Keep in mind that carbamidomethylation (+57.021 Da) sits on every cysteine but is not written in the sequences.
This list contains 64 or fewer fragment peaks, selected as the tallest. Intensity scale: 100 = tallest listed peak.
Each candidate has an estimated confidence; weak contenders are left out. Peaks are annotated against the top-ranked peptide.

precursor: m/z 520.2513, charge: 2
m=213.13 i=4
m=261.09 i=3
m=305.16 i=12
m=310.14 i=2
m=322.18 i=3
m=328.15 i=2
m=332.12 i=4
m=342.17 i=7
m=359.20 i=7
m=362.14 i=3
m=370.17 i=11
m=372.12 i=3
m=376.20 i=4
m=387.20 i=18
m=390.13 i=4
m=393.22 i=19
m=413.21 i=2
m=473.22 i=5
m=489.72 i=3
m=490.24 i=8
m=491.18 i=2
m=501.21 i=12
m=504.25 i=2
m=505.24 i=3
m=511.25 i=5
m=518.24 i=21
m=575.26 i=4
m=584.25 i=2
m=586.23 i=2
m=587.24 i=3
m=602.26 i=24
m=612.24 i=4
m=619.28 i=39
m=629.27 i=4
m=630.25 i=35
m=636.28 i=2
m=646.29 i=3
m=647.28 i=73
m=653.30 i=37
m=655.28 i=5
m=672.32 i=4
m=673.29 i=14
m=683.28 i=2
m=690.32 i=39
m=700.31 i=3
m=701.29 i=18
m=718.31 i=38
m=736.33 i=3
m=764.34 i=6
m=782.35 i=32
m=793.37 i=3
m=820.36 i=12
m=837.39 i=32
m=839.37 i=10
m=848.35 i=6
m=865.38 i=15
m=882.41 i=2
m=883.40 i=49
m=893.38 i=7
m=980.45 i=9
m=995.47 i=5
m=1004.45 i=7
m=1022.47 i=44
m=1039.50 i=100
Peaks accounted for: 261.09 -> internal-EM, 305.16 -> y(2)-NH3, 322.18 -> y(2), 332.12 -> internal-MEA, 359.20 -> a(3), 362.14 -> internal-TEM, 370.17 -> b(3)-NH3, 372.12 -> internal-EME-H2O, 376.20 -> y(3)-NH3, 387.20 -> b(3), 390.13 -> internal-EME, 393.22 -> y(3), 490.24 -> a(4), 491.18 -> internal-TEME, 501.21 -> b(4)-NH3, 504.25 -> y(4)-H2O, 505.24 -> y(4)-NH3, 511.25 -> precursor-H2O^2, 518.24 -> b(4), 619.28 -> a(5), 629.27 -> b(5)-H2O, 630.25 -> b(5)-NH3, 636.28 -> y(5)-NH3, 647.28 -> b(5), 653.30 -> y(5), 690.32 -> a(6), 700.31 -> b(6)-H2O, 701.29 -> b(6)-NH3, 718.31 -> b(6), 764.34 -> y(6)-H2O, 782.35 -> y(6), 837.39 -> a(7), 848.35 -> b(7)-NH3, 865.38 -> b(7), 883.40 -> y(7), 1039.50 -> precursor
ID: RTEMEAFR 99%
Mods: none
Molecular formula: C43H70N14O14S
Theoretical neutral mass: 1038.4917 Da
Mass error: -3.5 ppm
Intensity explained: 77%
Cleavages seen: 7 of 7
Order not shown by the fragments: none

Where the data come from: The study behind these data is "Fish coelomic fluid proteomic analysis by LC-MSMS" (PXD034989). Peptides were produced with trypsin as the protease. The measurements were made on timsTOF Pro.